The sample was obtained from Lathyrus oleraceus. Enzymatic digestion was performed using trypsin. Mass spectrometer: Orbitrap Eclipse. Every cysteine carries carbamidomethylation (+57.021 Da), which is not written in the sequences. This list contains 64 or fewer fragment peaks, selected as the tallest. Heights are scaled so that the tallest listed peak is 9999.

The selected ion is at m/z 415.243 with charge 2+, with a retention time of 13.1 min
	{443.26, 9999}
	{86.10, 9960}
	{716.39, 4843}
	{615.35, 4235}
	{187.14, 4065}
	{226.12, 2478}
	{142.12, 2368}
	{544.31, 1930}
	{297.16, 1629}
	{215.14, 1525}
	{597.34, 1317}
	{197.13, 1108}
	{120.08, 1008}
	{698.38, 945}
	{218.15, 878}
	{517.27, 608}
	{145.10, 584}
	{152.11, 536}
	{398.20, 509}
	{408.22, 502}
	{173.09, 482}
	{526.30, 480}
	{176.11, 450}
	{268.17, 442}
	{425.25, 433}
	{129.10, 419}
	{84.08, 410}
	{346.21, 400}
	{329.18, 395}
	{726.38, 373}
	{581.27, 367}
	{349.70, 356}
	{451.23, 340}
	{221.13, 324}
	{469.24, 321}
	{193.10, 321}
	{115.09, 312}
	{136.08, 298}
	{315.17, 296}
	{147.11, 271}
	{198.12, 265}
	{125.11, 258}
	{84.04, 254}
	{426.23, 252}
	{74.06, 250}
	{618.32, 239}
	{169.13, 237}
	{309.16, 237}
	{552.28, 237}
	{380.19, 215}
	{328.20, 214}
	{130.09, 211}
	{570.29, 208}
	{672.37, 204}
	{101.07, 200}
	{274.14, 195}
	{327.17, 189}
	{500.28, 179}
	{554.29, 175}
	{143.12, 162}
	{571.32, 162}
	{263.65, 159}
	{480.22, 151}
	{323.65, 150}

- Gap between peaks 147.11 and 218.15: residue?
  Gap: 71.04 | Match: alanine (A) | Residue mass: 71.04

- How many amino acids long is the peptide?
  Residue count: 8.

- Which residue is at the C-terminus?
  Lysine, symbol K.

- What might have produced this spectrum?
  ITATPQAK (99%)

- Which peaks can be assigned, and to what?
  y1 (147.11), y2 (218.15), y3 (346.21), y4 (443.26), y5 (544.31), y6 (615.35), y7 (716.39), b2 (215.14), y1-18 (129.10), y1-17 (130.09), y3-18 (328.20), y3-17 (329.18), y4-18 (425.25), y4-17 (426.23), y5-18 (526.30), y5-18(2+) (263.65), y6-18 (597.34), y7-18 (698.38), y7-18(2+) (349.70), b2-18 (197.13), b3-18 (268.17), a2 (187.14), int. TA-28 (145.10), int. TA (173.09), int. PQ-28 (198.12), int. PQ (226.12), int. TAT (274.14), int. PQA (297.16), int. TPQ-18 (309.16), int. TPQ (327.17), int. ATPQ (398.20), imm T (74.06), imm Q-17 (84.04), imm K-17 (84.08), imm L/I (86.10), imm Q (101.07)

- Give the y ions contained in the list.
  y1, y2, y3, y4, y5, y6 and y7.